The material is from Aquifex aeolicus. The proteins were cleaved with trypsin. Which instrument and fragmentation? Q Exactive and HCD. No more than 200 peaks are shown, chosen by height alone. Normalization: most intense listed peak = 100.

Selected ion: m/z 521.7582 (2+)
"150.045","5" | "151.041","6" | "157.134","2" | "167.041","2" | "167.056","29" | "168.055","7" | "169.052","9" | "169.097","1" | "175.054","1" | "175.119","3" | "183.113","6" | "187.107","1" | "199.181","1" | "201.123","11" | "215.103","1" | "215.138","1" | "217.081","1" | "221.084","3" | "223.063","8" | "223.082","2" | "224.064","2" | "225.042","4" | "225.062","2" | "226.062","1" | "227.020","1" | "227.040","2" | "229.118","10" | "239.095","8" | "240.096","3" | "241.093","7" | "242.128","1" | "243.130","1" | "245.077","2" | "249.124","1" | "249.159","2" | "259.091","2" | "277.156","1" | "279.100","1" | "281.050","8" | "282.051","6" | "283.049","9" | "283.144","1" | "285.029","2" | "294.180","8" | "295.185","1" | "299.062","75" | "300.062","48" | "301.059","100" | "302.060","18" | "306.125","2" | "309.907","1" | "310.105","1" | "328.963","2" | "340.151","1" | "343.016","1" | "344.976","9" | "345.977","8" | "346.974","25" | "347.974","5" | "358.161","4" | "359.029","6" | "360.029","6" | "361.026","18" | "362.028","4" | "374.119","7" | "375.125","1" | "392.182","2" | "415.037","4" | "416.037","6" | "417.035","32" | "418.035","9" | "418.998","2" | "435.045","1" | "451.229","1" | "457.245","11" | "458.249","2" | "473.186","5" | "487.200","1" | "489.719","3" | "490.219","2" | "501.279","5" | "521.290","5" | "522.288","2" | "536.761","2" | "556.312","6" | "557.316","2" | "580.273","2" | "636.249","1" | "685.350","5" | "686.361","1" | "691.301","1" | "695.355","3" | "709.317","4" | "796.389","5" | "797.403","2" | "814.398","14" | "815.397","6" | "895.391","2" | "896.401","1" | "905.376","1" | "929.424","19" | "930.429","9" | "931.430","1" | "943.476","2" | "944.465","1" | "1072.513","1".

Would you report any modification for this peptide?
No, none to report.

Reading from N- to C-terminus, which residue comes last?
K, that is, lysine.

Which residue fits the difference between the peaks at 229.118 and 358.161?
The gap amounts to 129.043; the matching residue is glutamate (E) at residue mass 129.043.

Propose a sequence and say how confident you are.
LDEEVYFK, probability 0.99

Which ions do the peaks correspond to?
294.180 is y2; 457.245 is y3; 556.312 is y4; 685.350 is y5; 814.398 is y6; 929.424 is y7; 229.118 is b2; 358.161 is b3; 487.200 is b4; 277.156 is y2-NH3; 796.389 is y6-H2O; 340.151 is b3-H2O; 201.123 is a2; 295.185 is y2 13C; 458.249 is y3 13C; 557.316 is y4 13C; 815.397 is y6 13C; 930.429 is y7 13C; 931.430 is y7 13C2

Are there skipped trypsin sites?
There are none.